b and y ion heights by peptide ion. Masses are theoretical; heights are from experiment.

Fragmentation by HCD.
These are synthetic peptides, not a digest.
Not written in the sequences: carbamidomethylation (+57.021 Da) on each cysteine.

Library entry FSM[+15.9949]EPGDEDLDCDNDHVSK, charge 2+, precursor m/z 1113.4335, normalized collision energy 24
234.14;17%[y2] 333.21;11%[y3] 382.14;19%[b3] 470.27;22%[y4] 511.19;72%[b4]
585.30;4%[y5] 608.24;4%[b5] 665.26;5%[b6] 699.34;19%[y6] 780.29;19%[b7]
814.37;8%[y7] 858.34;100%[y15++] 909.33;10%[b8] 922.87;19%[y16++] 974.40;35%[y8]
996.38;27%[y17++] 996.86;31%[b17++] 1024.36;12%[b9] 1039.90;14%[y18++] 1040.38;22%[b18++]
1089.43;25%[y9] 1137.44;7%[b10] 1202.51;21%[y10] 1252.47;14%[b11] 1317.54;14%[y11]
1412.50;3%[b12] 1446.58;22%[y12] 1527.53;6%[b13] 1561.61;6%[y13] 1618.63;4%[y14]
1715.68;69%[y15] 1756.59;4%[b15] 1844.72;6%[y16] 1893.65;3%[b16] 1992.72;5%[b17]

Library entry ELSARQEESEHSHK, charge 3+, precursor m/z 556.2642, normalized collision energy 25
147.11;8%[y1] 243.13;10%[b2] 254.63;4%[y4++] 362.67;9%[y6++] 371.20;4%[y3]
427.19;4%[y7++] 508.26;6%[y4] 555.74;9%[y9++] 637.31;4%[y5] 648.79;5%[b11++]
669.31;6%[y11++] 712.83;100%[y12++] 724.34;6%[y6] 760.84;24%[b13++] 769.37;7%[y13++]
853.38;3%[y7]

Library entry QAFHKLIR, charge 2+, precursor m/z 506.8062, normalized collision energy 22
175.12;100%[y1] 200.10;15%[b2] 347.17;21%[b3] 401.29;30%[y3] 407.26;38%[y6++]
442.78;25%[y7++] 484.23;38%[b4] 529.38;22%[y4] 666.44;48%[y5] 813.51;58%[y6]

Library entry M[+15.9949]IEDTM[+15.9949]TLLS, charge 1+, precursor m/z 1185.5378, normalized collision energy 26
261.13;18%[b2] 390.17;24%[b3] 433.27;2%[y4] 505.20;28%[b4] 580.30;5%[y5]
606.24;47%[b5] 681.35;5%[y6] 753.28;34%[b6] 796.38;2%[y7] 854.33;76%[b7]
925.42;4%[y8] 967.41;100%[b8] 1080.50;48%[b9]